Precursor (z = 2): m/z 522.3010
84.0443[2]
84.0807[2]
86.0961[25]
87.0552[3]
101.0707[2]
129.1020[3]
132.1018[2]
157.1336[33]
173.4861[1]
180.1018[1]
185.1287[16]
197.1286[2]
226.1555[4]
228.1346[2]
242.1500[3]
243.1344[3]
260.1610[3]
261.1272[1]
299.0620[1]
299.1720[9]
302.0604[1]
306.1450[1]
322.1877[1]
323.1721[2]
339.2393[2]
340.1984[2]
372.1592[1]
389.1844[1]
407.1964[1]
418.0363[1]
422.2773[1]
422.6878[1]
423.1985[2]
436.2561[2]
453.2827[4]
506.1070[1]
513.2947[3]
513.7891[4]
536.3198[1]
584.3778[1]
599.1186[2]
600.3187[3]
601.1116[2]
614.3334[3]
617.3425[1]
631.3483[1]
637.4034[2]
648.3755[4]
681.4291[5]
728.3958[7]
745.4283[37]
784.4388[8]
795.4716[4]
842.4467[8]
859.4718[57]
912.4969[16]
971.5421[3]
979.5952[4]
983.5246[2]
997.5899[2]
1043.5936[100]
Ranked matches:
  AINPKLM(ox)QL, probability 0.99
Formula: C46H82N12O13S; Calculated monoisotopic mass: 1042.5845 Da; Matched intensity: 89%; Bonds covered: 6 of 8; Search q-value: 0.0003; Taxon: Homo sapiens
Matched peaks: y1 132.1018 | y2 260.1610 | y3 407.1964 | y5 648.3755 | y6 745.4283 | y7 859.4718 | b2 185.1287 | b3 299.1720 | b6 637.4034 | b7 784.4388 | b8 912.4969 | y2-H2O 242.1500 | y2-NH3 243.1344 | y3-H2O 389.1844 | y5-CH4SO 584.3778 | y5-NH3 631.3483 | y6-CH4SO 681.4291 | y6-NH3 728.3958 | y7-CH4SO 795.4716 | y7-NH3 842.4467 | a2 157.1336 | prec-H2O^2 513.2947 | prec-NH3^2 513.7891 | prec 1043.5936 | int PK 226.1555 | int IN 228.1346 | int LM(ox) 261.1272 | int PKL 339.2393 | int NPK 340.1984 | int INPK 453.2827 | int PKLM(ox)Q 614.3334 | immonium Q-NH3 84.0443 | immonium K-NH3 84.0807 | immonium L/I 86.0961 | immonium N 87.0552 | immonium Q 101.0707

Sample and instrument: The material is from Homo sapiens. Recorded for this sample: run type: fraction series; strain: SK-N-MC expressing HLA-A*02:01; material: cells; health: Ewing sarcoma; treatment: untreated; extract: HLA class I peptides (bb7.2 immunoprecipitation); fraction: 3. The peptides went into the measurement without being digested by a protease. The experiment used Orbitrap Fusion as its mass spectrometer.